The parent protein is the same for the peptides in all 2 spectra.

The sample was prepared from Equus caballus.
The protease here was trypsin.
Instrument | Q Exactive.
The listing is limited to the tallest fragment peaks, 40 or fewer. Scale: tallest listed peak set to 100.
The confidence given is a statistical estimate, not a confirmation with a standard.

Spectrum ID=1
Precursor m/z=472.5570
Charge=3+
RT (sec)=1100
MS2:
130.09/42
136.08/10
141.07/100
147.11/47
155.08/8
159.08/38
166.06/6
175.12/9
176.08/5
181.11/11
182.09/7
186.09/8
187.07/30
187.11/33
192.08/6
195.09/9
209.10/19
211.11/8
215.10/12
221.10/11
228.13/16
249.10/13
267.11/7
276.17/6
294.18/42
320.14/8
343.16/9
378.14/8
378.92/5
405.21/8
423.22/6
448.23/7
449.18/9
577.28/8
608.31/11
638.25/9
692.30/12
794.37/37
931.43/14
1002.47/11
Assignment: ADVQAHGEGQEFK
ID confidence: firm
Fragment assignments:
130.09: y1-NH3
147.11: y1
159.08: a2
181.11: internal AH-CO
186.09: internal GQ
187.07: b2
187.11: internal DV-CO
195.09: internal HG
209.10: internal AH
215.10: internal DV
228.13: internal VQ
276.17: y2-H2O
294.18: y2
343.16: internal DVQ
405.21: y3-H2O
423.22: y3
608.31: y5
794.37: y7
931.43: y8
1002.47: y9

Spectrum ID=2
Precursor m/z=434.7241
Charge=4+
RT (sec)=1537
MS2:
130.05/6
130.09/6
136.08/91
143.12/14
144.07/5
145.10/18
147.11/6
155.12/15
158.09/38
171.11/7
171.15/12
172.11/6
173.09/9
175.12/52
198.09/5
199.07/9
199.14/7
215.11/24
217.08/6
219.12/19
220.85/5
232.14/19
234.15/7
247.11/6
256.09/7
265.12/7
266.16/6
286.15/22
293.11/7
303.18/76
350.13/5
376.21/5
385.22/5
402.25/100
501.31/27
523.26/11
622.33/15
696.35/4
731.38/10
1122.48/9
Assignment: HKQYYEGSEIVVAGR
ID confidence: firm
Fragment assignments:
136.08: imm(Y)
143.12: internal VA-CO
158.09: y1-NH3
171.11: internal VA
171.15: internal VV-CO
175.12: y1
199.07: internal SE-H2O
199.14: internal VV
215.11: y2-NH3
217.08: internal SE
232.14: y2
265.12: internal YE-CO
266.16: b2
286.15: y3-NH3
293.11: internal YE
303.18: y3
350.13: internal YEG
376.21: b3-H2O
385.22: y4-NH3
402.25: y4
501.31: y5
1122.48: b9

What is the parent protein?
Inter-alpha-trypsin inhibitor heavy chain H1 (ITIH1, A0A9L0S1S1).

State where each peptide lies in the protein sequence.
HKQYYEGSEIVVAGR (499-513), ADVQAHGEGQEFK (524-536).

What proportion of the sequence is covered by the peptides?
3% of the protein: 28 of 908 residues.